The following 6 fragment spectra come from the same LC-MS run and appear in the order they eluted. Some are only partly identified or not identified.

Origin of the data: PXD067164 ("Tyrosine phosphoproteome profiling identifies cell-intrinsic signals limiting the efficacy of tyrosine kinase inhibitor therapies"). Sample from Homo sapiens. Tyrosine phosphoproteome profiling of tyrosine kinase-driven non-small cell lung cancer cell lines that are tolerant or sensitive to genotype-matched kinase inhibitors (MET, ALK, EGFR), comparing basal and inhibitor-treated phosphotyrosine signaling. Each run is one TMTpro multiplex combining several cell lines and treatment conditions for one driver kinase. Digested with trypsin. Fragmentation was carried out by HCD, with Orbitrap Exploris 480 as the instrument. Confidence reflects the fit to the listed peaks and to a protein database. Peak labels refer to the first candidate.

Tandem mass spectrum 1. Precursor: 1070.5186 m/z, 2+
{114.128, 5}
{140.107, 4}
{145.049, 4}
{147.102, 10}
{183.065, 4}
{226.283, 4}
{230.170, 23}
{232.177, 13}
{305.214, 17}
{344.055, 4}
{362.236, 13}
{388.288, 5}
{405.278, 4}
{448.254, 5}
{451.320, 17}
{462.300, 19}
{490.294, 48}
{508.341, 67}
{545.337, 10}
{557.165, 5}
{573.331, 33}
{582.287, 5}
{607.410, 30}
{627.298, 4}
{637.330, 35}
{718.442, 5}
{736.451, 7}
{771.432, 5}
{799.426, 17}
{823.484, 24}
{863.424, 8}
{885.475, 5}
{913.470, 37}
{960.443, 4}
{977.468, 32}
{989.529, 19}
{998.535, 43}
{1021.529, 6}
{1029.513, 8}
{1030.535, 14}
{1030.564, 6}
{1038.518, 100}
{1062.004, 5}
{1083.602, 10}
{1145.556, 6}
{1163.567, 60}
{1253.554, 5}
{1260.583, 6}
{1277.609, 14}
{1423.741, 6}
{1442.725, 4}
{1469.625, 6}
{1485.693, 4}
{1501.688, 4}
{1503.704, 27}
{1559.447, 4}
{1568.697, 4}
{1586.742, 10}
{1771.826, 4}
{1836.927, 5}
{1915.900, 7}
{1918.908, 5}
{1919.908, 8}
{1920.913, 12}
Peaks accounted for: y1 451.320 | y2 508.341 | y3 607.410 | y4 736.451 | y5 823.484 | y7 1163.567 | y7++ 582.287 | y8 1277.609 | y10 1503.704 | b1 362.236 | b2 490.294 | b3 637.330 | b5 863.424 | b6 977.468 | y4-H2O 718.442 | y7-H2O 1145.556 | y8-NH3 1260.583 | y10-H2O 1485.693 | y11-CH4SO 1586.742 | b3-CH4SO 573.331 | b5-CH4SO 799.426 | b6-CH4SO 913.470 | b6-NH3 960.443 | b8-CH4SO 1253.554 | b10-CH4SO 1469.625 | b11-CH4SO 1568.697 | a2 462.300 | p-H3PO4++ 1021.529 | p-CH4SO++ 1038.518 | p-NH3++ 1062.004 | internal PY[Phospho]SE 557.165 | whole tag 305.214
Proposed sequence: [TMTpro]-GQM[Oxidation]PENPY[Phospho]SEVGK[TMTpro] (99%)
Elemental formula: C77[13C]14H145N18[15N]4O32PS
Observed mass: 2139.023 Da

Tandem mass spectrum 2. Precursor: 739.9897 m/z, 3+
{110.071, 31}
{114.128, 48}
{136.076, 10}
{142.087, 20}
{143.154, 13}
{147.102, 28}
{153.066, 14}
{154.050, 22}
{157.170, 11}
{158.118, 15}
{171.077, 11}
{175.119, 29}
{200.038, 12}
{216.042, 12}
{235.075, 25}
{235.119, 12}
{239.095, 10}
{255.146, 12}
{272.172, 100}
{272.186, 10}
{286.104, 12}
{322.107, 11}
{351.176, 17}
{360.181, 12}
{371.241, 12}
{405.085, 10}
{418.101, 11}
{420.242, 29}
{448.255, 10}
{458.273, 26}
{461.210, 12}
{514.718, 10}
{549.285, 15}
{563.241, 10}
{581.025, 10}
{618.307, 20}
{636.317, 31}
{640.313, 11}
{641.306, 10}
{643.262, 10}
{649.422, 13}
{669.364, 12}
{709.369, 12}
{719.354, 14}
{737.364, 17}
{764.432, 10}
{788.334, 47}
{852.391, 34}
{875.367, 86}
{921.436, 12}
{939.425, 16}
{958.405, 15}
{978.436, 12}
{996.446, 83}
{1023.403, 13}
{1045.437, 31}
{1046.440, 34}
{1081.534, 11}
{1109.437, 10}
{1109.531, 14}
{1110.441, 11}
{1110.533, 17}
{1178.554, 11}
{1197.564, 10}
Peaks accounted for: y1 175.119 | y2 272.172 | y3 371.241 | y4 458.273 | y6 788.334 | y7 875.367 | y9 1109.437 | b1 420.242 | b2 549.285 | b3 636.317 | b4 737.364 | b5 852.391 | b6 939.425 | b7 996.446 | b8 1109.531 | y2-NH3 255.146 | y8-CH4SO 958.405 | y9-CH4SO 1045.437 | b3-H2O 618.307 | b4-H2O 719.354 | b7-H2O 978.436 | b9-H2O 1178.554 | a4 709.369 | a8 1081.534 | internal SM[Oxidation] 235.075 | internal SM[Oxidation]S 322.107 | internal SSY[Phospho] 418.101 | imm Y 136.076 | imm Y(ph) 216.042 | y9-CH4SO isotope 1046.440 | y9 isotope 1110.441 | b8 isotope 1110.533
Proposed sequence: [TMTpro]-DESTDSGLSM[Oxidation]SSY[Phospho]SVPR (99%)
Elemental formula: C81[13C]7H142N21[15N]2O39PS
Observed mass: 2216.947 Da

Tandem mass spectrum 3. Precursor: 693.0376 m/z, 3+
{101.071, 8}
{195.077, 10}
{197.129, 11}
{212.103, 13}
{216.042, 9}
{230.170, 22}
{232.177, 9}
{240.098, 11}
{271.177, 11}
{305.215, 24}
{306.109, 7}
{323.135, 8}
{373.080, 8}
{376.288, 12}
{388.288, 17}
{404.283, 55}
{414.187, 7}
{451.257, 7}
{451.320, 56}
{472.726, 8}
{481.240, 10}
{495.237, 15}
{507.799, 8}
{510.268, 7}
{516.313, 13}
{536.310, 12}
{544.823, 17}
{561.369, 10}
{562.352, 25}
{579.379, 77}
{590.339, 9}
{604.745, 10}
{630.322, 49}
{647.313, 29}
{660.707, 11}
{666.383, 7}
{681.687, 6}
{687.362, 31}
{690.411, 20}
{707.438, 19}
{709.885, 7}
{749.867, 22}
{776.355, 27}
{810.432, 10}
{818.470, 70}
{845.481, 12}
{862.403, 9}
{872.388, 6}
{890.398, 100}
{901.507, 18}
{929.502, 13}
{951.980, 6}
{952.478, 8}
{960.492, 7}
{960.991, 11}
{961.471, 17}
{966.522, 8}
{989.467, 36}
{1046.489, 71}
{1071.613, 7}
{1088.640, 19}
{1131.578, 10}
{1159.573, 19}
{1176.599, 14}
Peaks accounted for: y1 451.320 | y3 579.379 | y6 989.467 | y6++ 495.237 | y7 1046.489 | y8 1159.573 | y3-NH3 562.352 | p-NH3+++ 687.362 | imm Q 101.071
Proposed sequence: [TMTpro]-DQSIVALGWS[Phospho]GAGK[TMTpro] (30%); [TMTpro]-DQS[Phospho]IVALGWSGAGK[TMTpro] (15%)
Observed mass: 2076.091 Da

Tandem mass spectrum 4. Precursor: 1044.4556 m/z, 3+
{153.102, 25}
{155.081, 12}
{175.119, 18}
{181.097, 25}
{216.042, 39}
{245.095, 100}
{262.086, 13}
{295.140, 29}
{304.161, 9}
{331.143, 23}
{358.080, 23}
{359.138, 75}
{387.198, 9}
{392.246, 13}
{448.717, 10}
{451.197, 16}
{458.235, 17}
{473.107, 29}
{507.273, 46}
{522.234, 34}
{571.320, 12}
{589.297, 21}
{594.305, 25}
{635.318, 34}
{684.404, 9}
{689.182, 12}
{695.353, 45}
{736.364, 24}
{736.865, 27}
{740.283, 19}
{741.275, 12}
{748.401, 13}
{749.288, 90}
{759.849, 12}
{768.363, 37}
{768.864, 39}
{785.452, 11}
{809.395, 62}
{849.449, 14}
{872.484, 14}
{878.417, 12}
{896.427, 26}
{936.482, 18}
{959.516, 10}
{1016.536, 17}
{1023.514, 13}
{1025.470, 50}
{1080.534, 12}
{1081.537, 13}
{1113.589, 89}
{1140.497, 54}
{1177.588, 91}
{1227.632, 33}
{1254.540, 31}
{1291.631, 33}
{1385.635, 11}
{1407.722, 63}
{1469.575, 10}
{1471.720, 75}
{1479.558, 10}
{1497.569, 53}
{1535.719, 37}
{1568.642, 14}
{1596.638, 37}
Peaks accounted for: y1 175.119 | y2 304.161 | y3 451.197 | y4 522.234 | y5 635.318 | y6 748.401 | y7 849.449 | y8 936.482 | y9 1023.514 | y10 1080.534 | y11 1177.588 | y11++ 589.297 | y12 1291.631 | y14 1535.719 | y14++ 768.363 | b1 392.246 | b2 507.273 | b3 594.305 | b4 695.353 | b5 809.395 | b6 896.427 | b7 1025.470 | b8 1140.497 | b9 1254.540 | b10 1497.569 | b11 1596.638 | y3-CH4SO 387.198 | y4-CH4SO 458.235 | y5-CH4SO 571.320 | y6-CH4SO 684.404 | y7-CH4SO 785.452 | y8-CH4SO 872.484 | y9-CH4SO 959.516 | y10-CH4SO 1016.536 | y11-CH4SO 1113.589 | y12-CH4SO 1227.632 | y14-CH4SO 1471.720 | y14-CH4SO++ 736.364 | y14-NH3++ 759.849 | b6-H2O 878.417 | b10-H2O 1479.558 | a10 1469.575 | a11 1568.642 | internal PG 155.081 | internal PM[Oxidation] 245.095 | internal M[Oxidation]N 262.086 | internal NY[Phospho] 358.080 | internal PM[Oxidation]N 359.138 | internal DNY[Phospho] 473.107 | imm Y(ph) 216.042 | y14-CH4SO++ isotope 736.865 | y14++ isotope 768.864 | y10 isotope 1081.537
Proposed sequence: [TMTpro]-SDSTNSEDNY[Phospho]VPM[Oxidation]NPGSSTLLAM[Oxidation]ER (99%)
Elemental formula: C118[13C]7H201N32[15N]2O53PS2
Observed mass: 3130.345 Da

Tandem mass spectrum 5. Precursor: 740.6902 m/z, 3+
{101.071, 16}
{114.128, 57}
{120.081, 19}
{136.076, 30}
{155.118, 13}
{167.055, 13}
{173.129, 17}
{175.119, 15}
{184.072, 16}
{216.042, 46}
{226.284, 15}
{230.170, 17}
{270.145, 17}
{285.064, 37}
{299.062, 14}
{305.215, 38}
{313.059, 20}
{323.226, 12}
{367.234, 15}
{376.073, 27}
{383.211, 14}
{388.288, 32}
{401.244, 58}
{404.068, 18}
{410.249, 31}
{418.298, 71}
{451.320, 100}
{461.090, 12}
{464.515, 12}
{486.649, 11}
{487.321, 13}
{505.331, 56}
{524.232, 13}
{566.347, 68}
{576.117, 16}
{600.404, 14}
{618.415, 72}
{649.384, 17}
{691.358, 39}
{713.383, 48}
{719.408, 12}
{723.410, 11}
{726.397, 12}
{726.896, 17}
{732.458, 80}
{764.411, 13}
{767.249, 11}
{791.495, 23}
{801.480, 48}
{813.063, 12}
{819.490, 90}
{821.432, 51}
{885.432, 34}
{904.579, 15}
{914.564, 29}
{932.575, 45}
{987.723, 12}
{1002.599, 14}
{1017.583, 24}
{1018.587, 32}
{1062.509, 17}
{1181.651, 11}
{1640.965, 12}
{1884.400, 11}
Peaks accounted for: y1 451.320 | y2 566.347 | y3 713.383 | y5 885.432 | b1 418.298 | b2 505.331 | b3 618.415 | b4 732.458 | b5 819.490 | b6 932.575 | y3-CH4SO 649.384 | y4-CH4SO 764.411 | y5-CH4SO 821.432 | b2-H2O 487.321 | b3-H2O 600.404 | b5-H2O 801.480 | b6-H2O 914.564 | a5 791.495 | a6 904.579 | internal C[Carbamidomethyl]Y[Phospho]-CO 376.073 | internal C[Carbamidomethyl]Y[Phospho] 404.068 | internal C[Carbamidomethyl]Y[Phospho]G 461.090 | internal C[Carbamidomethyl]Y[Phospho]GD 576.117 | imm Y 136.076 | imm Y(ph) 216.042 | whole tag 305.215
Proposed sequence: [TMTpro]-ISLNSLC[Carbamidomethyl]Y[Phospho]GDM[Oxidation]DK[TMTpro] (99%)
Elemental formula: C79[13C]14H153N18[15N]4O33PS2
Observed mass: 2219.049 Da

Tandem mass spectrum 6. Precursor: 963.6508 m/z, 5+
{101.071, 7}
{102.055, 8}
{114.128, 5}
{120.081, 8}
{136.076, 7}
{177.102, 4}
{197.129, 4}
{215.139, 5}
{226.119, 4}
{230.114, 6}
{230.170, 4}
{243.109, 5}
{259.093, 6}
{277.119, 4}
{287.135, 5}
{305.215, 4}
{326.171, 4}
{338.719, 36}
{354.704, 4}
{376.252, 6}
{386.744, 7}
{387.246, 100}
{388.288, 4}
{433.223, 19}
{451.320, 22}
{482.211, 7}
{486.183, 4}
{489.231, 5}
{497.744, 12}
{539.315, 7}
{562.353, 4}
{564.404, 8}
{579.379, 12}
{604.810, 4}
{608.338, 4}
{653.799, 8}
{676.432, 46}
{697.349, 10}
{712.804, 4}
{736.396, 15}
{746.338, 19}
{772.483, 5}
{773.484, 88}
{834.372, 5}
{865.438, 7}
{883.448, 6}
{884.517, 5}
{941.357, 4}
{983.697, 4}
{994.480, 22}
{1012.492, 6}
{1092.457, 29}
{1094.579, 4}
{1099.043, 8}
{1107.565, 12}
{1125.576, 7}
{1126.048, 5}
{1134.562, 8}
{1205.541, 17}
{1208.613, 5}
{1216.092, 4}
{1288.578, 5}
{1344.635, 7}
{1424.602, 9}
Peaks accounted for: y1 451.320 | y2 579.379 | y3 676.432 | y3++ 338.719 | y4 773.484 | y4++ 387.246 | y15++ 1099.043 | y16++ 1134.562 | y17++ 1216.092 | b1 376.252 | b2 539.315 | b4 834.372 | b6 1092.457 | b7 1205.541 | y2-NH3 562.353 | y5-NH3 884.517 | y16-NH3++ 1126.048 | b3-H3PO4 608.338 | b4-H3PO4 736.396 | b5-H3PO4 865.438 | b6-H3PO4 994.480 | b7-H3PO4 1107.565 | b8-H3PO4 1208.613 | b8-H2O 1288.578 | internal IT-H2O 197.129 | internal IT 215.139 | internal QP 226.119 | internal TQ 230.114 | internal QN 243.109 | internal EE 259.093 | internal FE 277.119 | internal TQG 287.135 | imm Q 101.071 | imm E 102.055 | imm F 120.081 | imm Y 136.076 | whole tag 305.215
Proposed sequence: [TMTpro]-AYS[Phospho]QEEITQGFEETGDTLYAPY[Phospho]STHFQLQNQPPQK[TMTpro] (80%)
Observed mass: 4813.218 Da